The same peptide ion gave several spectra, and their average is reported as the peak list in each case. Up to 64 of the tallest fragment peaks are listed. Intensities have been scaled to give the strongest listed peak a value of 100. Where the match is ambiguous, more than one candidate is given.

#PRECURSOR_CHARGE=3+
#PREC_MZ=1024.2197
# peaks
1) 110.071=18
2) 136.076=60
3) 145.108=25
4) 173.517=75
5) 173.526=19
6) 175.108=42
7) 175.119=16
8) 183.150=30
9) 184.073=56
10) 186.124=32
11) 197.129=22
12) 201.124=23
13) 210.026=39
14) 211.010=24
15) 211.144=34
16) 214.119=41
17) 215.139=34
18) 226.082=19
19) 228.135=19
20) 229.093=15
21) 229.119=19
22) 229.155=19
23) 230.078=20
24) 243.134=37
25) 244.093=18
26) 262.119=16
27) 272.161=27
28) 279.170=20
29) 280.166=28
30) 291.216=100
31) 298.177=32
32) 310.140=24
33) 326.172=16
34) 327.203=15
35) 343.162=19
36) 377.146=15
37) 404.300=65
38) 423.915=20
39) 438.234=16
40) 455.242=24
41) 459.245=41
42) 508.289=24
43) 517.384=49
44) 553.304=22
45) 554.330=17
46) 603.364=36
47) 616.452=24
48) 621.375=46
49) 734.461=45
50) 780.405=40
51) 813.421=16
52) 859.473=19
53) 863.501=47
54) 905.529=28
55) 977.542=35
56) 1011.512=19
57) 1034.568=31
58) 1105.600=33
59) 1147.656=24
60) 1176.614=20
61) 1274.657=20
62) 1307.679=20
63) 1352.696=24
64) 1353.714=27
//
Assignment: [+144.1021]-LYSLLENQFTPLSLC[+57.0215]LEC[+57.0215]EVLLK[+144.1021] (almost certain, 99%)
Modified residues: an iTRAQ 4-plex tag on the N-terminus, carbamidomethylation on C15, carbamidomethylation on C18 and an iTRAQ 4-plex tag on K23; Theoretical neutral mass: 3069.6374 Da; Intensity explained: 42%
Annotated peaks: Y immonium = 136.076, cleaved tag = 145.108, internal-PLS-18 = 280.166, y1 = 291.216, internal-PLS = 298.177, y2 = 404.300, b3 = 508.289, y3 = 517.384, b4-18 = 603.364, y4 = 616.452, b4 = 621.375, b5 = 734.461, y13(2+) = 859.473, b6 = 863.501, y6 = 905.529, b7 = 977.542, y7 = 1034.568, b8 = 1105.600, y8 = 1147.656, y9 = 1307.679, b10 = 1353.714

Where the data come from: The specimen is from Plasmodium falciparum. The data were collected using HCD fragmentation.